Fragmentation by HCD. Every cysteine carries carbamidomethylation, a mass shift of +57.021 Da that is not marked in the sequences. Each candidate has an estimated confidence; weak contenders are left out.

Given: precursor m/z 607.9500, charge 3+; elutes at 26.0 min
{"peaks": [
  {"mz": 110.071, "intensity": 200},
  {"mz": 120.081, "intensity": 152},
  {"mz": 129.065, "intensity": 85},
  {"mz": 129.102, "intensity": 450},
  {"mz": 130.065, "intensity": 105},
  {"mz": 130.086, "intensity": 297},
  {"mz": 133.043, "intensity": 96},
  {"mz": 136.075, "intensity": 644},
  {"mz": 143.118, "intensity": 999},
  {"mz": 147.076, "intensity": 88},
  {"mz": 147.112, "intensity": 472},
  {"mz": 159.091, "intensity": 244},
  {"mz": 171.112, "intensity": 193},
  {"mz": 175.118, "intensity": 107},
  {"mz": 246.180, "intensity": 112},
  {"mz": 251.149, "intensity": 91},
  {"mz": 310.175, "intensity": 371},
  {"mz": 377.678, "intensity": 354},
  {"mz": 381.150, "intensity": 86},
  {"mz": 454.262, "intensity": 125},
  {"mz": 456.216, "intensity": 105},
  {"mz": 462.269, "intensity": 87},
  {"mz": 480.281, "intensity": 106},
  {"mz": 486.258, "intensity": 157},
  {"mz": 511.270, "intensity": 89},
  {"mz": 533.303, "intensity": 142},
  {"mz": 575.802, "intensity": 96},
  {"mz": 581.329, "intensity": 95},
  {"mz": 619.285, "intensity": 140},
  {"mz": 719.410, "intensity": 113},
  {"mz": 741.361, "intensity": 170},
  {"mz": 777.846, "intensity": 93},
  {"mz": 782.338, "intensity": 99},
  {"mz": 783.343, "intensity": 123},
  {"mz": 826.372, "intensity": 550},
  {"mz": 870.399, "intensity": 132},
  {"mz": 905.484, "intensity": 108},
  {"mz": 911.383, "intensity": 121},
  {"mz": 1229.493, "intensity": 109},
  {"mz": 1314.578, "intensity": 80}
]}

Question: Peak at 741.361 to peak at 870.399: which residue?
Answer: Gap 129.038: glutamate (E), residue mass 129.043.

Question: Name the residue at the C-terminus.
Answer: Lysine [K].

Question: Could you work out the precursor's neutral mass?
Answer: A neutral mass of 1820.828 Da follows from (m/z − 1.00728) × 3.

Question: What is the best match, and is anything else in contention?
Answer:
  GLPSRDYYECTGIYK, probability 90%

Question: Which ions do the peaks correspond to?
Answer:
- 129.102: y1-H2O
- 130.086: y1-NH3
- 133.043: Imm-C(cam)
- 136.075: Imm-Y
- 143.118: a2
- 147.076: y2-NH3 2+
- 147.112: y1
- 171.112: b2
- 310.175: y2
- 456.216: internal-PSRD
- 462.269: y4-H2O
- 480.281: y4
- 581.329: y5
- 619.285: internal-PSRDY
- 741.361: y6
- 777.846: y12 2+
- 826.372: y13 2+
- 870.399: y7

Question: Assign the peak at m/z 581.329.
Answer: It is y5 at m/z 581.329: the last 5 residues (TGIYK), charge 1+.

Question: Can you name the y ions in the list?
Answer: y1, y2, y4, y5, y6, y7, y12 and y13.

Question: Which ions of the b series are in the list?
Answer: b2.